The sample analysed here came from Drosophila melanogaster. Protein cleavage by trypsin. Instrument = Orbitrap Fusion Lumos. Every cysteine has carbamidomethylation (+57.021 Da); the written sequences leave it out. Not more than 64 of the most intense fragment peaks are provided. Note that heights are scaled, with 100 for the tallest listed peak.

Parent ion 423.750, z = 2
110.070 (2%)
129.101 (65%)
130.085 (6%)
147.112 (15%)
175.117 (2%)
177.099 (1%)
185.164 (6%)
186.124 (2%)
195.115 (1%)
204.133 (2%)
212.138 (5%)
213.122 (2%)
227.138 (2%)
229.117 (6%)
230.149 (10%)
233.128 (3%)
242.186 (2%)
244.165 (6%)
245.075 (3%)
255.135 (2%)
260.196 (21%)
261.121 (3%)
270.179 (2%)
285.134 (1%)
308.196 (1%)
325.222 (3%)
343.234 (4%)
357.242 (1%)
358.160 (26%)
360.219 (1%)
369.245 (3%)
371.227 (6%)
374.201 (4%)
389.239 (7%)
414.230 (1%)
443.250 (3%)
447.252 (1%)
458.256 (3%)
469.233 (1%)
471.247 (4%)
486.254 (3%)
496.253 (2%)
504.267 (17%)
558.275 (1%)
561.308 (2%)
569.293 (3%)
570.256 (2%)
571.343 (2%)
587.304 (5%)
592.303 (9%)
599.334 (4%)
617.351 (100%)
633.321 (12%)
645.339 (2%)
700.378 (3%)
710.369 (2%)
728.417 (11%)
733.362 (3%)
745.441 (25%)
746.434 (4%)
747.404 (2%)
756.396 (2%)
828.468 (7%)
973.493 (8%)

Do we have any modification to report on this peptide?
No, none to report.

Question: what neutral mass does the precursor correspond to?
845.485 Da, which is the difference m/z − 1.00728 multiplied by 2.

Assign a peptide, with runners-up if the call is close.
TKLDEIK (99%)

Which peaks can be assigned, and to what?
y1 at 147.11 | y2 at 260.20 | y3 at 389.24 | y4 at 504.27 | y5 at 617.35 | y6 at 745.44 | b2 at 230.15 | b3 at 343.23 | b4 at 458.26 | b5 at 587.30 | b6 at 700.38 | y1-18 at 129.10 | y1-17 at 130.09 | y2-18 at 242.19 | y3-18 at 371.23 | y4-18 at 486.25 | y5-18 at 599.33 | y6-17 at 728.42 | b2-18 at 212.14 | b2-17 at 213.12 | b3-18 at 325.22 | b5-18 at 569.29 | int. LD at 229.12 | int. DE at 245.08 | int. LDE at 358.16 | int. LDEI at 471.25

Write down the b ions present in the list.
b2, b3, b4, b5 and b6.